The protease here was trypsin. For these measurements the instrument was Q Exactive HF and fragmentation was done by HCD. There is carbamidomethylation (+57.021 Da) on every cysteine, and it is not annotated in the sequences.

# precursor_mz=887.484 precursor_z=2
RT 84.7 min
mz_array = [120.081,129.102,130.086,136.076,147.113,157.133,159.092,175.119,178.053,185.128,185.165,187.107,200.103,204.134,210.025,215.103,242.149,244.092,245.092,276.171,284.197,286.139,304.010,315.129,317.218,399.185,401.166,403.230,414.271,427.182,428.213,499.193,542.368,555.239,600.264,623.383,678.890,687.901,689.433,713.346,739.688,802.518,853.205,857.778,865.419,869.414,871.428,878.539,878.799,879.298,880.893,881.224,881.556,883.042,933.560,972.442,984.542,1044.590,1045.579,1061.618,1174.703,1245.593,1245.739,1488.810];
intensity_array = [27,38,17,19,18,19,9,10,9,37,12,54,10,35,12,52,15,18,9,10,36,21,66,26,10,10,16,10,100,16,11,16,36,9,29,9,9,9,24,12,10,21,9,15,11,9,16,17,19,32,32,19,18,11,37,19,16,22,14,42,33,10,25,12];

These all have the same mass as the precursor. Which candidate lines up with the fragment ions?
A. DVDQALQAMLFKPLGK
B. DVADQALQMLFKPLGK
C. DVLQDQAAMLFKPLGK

It is B, DVADQALQMLFKPLGK. Ion matches (b and y): 12 for A, 17 for B and 10 for C.

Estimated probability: 0.99
Annotation:
F immonium 120.081
y(1)-H2O 129.102
y(1)-NH3 130.086
y(1) 147.113
internal AL-CO 157.133
internal AL 185.128
a(2) 187.107
internal QA 200.103
y(2) 204.134
b(2) 215.103
internal LQ 242.149
internal DQ 244.092
internal FK 276.171
b(3) 286.139
internal ADQ 315.129
y(3) 317.218
b(4) 401.166
y(4) 414.271
internal DQAL 428.213
y(5) 542.368
b(6) 600.264
y(12)-NH3 2+ 678.890
y(6) 689.433
b(7) 713.346
y(7) 802.518
y(8) 933.560
b(9) 972.442
y(9)-NH3 1044.590
y(9) 1061.618
y(10) 1174.703
y(11) 1245.739